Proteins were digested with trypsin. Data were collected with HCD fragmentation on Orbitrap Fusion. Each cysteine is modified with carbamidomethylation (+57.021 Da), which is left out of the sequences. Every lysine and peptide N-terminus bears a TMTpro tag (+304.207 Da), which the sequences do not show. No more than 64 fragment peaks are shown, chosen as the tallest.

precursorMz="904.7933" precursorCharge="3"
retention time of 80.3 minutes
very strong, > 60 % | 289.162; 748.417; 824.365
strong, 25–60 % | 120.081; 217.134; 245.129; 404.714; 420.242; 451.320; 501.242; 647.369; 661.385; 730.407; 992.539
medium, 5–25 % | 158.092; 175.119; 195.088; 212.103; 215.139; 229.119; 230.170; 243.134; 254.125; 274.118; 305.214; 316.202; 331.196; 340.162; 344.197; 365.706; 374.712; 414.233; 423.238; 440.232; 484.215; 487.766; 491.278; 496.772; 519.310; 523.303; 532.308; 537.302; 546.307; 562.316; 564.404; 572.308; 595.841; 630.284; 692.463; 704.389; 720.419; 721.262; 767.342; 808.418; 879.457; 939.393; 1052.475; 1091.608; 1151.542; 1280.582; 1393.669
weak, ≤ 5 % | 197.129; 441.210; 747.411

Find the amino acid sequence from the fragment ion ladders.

Precursor neutral mass is 2711.358 Da (m/z 904.7933, charge state 3+).

Beginning at water plus a proton (19.018), read the y ions from the C-terminus:
y1 175.119: +156.101 = R
y 289.162: +114.043 = maybe N, or G + G
y 501.242: +212.080 = tentatively D + P, order unknown
y 630.284: +129.042 = E
y 767.342: +137.058 = H
y 824.365: +57.023 = G
y 939.393: +115.028 = D
y 1052.475: +113.082 = L/I
y 1151.542: +99.067 = V
y 1280.582: +129.040 = E
y 1393.669: +113.087 = L/I
Intact peptide (MH+) less the final y ion: 1318.70 = an unresolved gap

b ions in order from the N-terminus, measured from a proton (1.007):
b1 420.242: +419.235 = D with the terminal +304.21
b2 519.310: +99.068 = V
b3 647.369: +128.059 = Q
b4 748.417: +101.048 = T
b6 992.539: +244.122 = tentatively F + P, or L/I + M, order unknown
b7 1091.608: +99.069 = V

The complement of y 1393.669 lies 228.10 from b 1091.608: tentatively D + L/I, or E + V, or M + P, or N + N, order unknown

Together the steps give DVQT<gap 244.122>V<gap 228.10>LEVLDGHE<gap 212.080><gap 114.043>R, with each open stretch written as its mass. Any L could be I.

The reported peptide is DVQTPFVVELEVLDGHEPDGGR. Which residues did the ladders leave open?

The gap of 244.122 is PF, calculated 244.121.
The gap of 228.10 is VE, calculated 228.111.
The gap of 212.080 is PD, calculated 212.080.
The gap of 114.043 is GG, calculated 114.043.
The peptide's calculated mass is 2711.373 Da.

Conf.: highly likely, 90%
What each peak is: 175.12 y1+ | 289.16 y3+ | 501.24 y5+ | 630.28 y6+ | 767.34 y7+ | 824.37 y8+ | 939.39 y9+ | 1052.48 y10+ | 1151.54 y11+ | 1280.58 y12+ | 1393.67 y13+ | 420.24 b1+ | 519.31 b2+ | 647.37 b3+ | 748.42 b4+ | 992.54 b6+ | 1091.61 b7+ | 158.09 y1-NH3+ | 484.22 y5-NH3+ | 730.41 b4-H2O+ | 720.42 a4+ | 195.09 internal GH | 215.14 internal EL-CO | 217.13 internal PF-CO | 229.12 internal VE | 243.13 internal EL | 245.13 internal PF | 344.20 internal PFV | 572.31 internal PFVVE | 120.08 Imm-F | 305.21 tag ion